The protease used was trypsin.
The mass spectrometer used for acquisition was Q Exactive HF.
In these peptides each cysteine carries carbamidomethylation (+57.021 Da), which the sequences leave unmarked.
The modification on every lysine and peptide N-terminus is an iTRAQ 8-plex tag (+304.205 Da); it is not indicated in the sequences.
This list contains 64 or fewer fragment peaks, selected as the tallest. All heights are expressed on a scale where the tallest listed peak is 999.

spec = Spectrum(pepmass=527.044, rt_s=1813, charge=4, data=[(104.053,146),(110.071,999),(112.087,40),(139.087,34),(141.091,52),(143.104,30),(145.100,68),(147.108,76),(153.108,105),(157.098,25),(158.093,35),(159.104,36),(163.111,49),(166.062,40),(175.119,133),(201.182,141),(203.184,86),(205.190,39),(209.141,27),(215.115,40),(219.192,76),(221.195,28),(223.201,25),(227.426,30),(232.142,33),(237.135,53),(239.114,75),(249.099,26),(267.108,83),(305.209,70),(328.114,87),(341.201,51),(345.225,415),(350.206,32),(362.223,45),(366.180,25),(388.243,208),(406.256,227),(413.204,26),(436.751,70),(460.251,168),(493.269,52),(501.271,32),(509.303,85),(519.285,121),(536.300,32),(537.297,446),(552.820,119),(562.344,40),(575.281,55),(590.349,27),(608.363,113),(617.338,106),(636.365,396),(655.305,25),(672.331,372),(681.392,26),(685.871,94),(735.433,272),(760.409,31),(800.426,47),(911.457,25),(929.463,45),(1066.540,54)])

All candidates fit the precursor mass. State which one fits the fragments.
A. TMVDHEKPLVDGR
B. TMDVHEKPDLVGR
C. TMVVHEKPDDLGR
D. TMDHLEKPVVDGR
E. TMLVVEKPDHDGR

C - TMVVHEKPDDLGR.

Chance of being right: 0.99
Labelled peaks: 104.053 imm(M), 110.071 imm(H), 112.087 imm(R-NH3), 158.093 y1-NH3, 175.119 y1, 209.141 int. VH-CO, 215.115 y2-NH3, 232.142 y2, 237.135 int. VH, 239.114 int. HE-CO, 249.099 int. HE-H2O, 267.108 int. HE, 328.114 int. PDD, 345.225 y3, 366.180 int. VHE, 406.256 b1, 436.751 b5^2, 460.251 y4, 501.271 b6^2, 509.303 a2, 519.285 b2-H2O, 537.297 b2, 552.820 y7^2, 575.281 y5, 608.363 a3, 617.338 y8^2, 636.365 b3, 655.305 y6-NH3, 672.331 y6, 685.871 y9^2, 735.433 b4, 760.409 int. KPDD